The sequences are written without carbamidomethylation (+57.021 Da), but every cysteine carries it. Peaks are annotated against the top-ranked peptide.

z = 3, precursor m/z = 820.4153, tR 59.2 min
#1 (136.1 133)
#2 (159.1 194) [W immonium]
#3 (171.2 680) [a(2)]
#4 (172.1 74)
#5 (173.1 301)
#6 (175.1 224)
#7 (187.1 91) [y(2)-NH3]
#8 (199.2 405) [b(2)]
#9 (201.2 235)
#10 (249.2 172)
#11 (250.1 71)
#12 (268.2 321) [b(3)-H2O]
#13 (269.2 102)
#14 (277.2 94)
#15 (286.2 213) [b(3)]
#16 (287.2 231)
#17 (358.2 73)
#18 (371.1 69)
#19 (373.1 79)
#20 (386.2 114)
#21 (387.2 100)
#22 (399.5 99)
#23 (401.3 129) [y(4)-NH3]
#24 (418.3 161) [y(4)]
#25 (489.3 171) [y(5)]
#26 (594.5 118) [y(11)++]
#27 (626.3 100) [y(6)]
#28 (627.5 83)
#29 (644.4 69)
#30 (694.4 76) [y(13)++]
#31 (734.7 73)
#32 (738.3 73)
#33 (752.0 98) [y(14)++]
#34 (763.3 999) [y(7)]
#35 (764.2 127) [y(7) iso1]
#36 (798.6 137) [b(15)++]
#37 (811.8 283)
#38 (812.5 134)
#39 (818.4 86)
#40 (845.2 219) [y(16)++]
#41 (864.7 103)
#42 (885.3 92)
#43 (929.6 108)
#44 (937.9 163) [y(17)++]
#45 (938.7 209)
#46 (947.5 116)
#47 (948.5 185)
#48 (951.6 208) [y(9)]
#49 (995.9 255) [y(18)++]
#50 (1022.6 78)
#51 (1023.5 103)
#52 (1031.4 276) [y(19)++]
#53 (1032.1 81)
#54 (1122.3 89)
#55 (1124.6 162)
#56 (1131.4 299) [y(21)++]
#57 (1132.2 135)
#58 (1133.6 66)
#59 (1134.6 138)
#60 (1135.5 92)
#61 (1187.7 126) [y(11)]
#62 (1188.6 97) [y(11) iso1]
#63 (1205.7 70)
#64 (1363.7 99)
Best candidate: VVSIADWADDTVHVSTHHATLGK
Probability: 99%
Chemical formula: C108H167N31O35; Theoretical neutral mass: 2458.2241 Da; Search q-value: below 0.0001; Organism: Mycolicibacterium smegmatis

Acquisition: Material from Mycolicibacterium smegmatis was analysed. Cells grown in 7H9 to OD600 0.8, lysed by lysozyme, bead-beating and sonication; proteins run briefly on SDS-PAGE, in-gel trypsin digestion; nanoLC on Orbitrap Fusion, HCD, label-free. Proteins were digested with trypsin. Analysis was carried out on Orbitrap Fusion. Fragments were measured at unit resolution, so match them within 0.5 m/z.